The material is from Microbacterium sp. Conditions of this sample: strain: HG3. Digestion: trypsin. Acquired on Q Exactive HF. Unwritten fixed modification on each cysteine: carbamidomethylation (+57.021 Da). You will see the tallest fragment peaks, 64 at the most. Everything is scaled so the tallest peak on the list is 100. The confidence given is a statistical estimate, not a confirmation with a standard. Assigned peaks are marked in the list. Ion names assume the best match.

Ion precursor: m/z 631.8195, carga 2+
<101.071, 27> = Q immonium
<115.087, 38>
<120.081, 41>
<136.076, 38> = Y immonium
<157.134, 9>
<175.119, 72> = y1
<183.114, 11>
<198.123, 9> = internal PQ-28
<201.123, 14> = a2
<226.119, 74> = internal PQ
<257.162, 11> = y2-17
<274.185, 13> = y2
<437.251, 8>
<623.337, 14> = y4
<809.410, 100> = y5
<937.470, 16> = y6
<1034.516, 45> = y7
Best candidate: IDPQWYWVR, likely, 80%; alternatively LDPQWYWVR, long shot, 15%
The I/L forms fit the peaks equally well.